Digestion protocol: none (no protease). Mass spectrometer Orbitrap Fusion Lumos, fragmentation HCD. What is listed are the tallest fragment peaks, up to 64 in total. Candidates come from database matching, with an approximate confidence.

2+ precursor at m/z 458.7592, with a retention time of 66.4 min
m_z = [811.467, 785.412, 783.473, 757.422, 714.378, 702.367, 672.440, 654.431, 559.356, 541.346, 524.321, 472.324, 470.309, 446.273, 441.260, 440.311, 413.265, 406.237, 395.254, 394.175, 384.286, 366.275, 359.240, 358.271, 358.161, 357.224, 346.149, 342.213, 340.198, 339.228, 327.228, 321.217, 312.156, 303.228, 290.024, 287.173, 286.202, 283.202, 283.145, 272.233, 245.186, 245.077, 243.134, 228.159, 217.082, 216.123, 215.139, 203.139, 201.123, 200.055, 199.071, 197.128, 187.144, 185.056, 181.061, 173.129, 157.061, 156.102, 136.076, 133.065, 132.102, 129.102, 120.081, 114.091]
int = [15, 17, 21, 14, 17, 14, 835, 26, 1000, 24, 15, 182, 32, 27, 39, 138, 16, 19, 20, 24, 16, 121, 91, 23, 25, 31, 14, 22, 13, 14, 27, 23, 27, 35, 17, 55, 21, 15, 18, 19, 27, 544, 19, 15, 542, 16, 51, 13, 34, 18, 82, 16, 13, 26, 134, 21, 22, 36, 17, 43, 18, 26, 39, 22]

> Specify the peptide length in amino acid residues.
Residue count: 8.

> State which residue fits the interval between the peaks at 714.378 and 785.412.
A residue mass of 71.037, that of alanine (A), matches the observed gap of 71.034.

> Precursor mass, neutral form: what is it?
The expression (m/z − 1.00728) × 2 evaluates to 915.504 Da.

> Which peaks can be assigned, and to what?
132.102 is y1 +L | 203.139 is y2 +A | 359.240 is y3 +R | 472.324 is y4 +L | 559.356 is y5 +S | 672.440 is y6 +L | 245.077 is b2 +DE | 358.161 is b3 +L | 714.378 is b6 +SLR | 785.412 is b7 +A | 114.091 is y1-H2O | 342.213 is y3-NH3 | 541.346 is y5-H2O | 654.431 is y6-H2O | 783.473 is y7-H2O | 217.082 is a2 | 757.422 is a7 | 173.129 is int(LS-CO) | 201.123 is int(LS) | 215.139 is int(EL-CO) | 243.134 is int(EL) | 357.224 is int(SLR) | 470.309 is int(LSLR)

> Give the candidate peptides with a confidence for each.
DELSLRAL [99%]

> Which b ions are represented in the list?
b2, b3, b6 and b7.